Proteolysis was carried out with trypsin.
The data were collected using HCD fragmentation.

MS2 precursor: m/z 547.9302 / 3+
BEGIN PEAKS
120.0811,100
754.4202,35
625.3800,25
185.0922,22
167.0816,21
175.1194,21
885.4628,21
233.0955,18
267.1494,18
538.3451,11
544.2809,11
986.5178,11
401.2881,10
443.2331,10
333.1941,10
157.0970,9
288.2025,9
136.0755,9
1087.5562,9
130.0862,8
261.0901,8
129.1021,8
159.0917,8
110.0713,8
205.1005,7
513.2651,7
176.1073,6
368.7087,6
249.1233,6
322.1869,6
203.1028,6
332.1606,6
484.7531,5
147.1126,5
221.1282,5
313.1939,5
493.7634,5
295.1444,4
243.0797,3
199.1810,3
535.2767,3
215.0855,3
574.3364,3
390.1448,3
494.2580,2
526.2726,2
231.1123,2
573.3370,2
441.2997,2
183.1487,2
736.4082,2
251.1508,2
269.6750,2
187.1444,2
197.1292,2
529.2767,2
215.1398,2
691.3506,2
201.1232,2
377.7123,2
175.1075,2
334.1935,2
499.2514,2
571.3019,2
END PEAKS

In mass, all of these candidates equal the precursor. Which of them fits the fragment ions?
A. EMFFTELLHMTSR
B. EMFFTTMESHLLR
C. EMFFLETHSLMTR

B

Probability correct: 0.99
Ion assignments: 175.1194 [y1] | 288.2025 [y2] | 401.2881 [y3] | 538.3451 [y4] | 269.6750 [y4(2+)] | 625.3800 [y5] | 313.1939 [y5(2+)] | 754.4202 [y6] | 377.7123 [y6(2+)] | 885.4628 [y7] | 443.2331 [y7(2+)] | 986.5178 [y8] | 493.7634 [y8(2+)] | 1087.5562 [y9] | 544.2809 [y9(2+)] | 691.3506 [y11(2+)] | 261.0901 [b2] | 736.4082 [y6-H2O] | 368.7087 [y6-H2O(2+)] | 484.7531 [y8-H2O(2+)] | 535.2767 [y9-H2O(2+)] | 243.0797 [b2-H2O] | 390.1448 [b3-H2O] | 233.0955 [a2] | 175.1075 [internal TT-CO] | 185.0922 [internal TT-H2O] | 203.1028 [internal TT] | 221.1282 [internal FT-CO] | 231.1123 [internal FT-H2O] | 249.1233 [internal FT] | 251.1508 [internal HL] | 267.1494 [internal FF-CO] | 295.1444 [internal FF] | 110.0713 [imm(H)] | 120.0811 [imm(F)]